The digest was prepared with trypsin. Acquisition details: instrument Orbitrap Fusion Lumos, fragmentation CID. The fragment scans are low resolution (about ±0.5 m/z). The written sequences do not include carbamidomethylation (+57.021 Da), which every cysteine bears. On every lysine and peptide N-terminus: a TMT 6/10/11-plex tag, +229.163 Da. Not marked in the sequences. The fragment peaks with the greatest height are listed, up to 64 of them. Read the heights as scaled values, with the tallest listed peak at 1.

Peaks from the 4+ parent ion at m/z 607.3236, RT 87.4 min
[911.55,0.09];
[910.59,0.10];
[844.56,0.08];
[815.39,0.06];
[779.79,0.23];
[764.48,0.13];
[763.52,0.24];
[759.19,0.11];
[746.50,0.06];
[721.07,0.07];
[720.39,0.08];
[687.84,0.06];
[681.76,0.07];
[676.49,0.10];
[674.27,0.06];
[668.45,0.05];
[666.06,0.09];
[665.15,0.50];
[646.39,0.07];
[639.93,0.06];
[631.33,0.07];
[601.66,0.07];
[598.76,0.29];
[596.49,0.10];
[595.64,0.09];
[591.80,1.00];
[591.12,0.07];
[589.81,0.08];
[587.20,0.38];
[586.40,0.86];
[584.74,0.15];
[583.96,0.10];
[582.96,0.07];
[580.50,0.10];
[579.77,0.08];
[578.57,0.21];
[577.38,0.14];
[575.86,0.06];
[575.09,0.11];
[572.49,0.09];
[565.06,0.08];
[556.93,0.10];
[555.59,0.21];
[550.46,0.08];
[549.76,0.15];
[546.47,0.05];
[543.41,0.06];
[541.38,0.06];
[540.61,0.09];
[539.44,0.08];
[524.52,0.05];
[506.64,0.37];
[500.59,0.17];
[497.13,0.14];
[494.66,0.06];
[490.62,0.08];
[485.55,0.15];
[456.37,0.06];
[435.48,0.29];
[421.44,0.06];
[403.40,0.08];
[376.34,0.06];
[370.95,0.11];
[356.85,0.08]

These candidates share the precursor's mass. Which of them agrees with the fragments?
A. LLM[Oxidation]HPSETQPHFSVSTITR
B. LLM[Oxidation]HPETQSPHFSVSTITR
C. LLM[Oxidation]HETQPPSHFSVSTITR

Option C.

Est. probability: 99%
Ions assigned: 370.95 [b4++]; 435.48 [b5++]; 456.37 [b2]; 506.64 [b11+++]; 524.52 [y9++]; 577.38 [y5]; 665.15 [y12++]; 676.49 [y6]; 746.50 [y7-NH3]; 759.19 [b11++]; 763.52 [y7]; 764.48 [y7 13C]; 779.79 [y14++]; 910.59 [y8]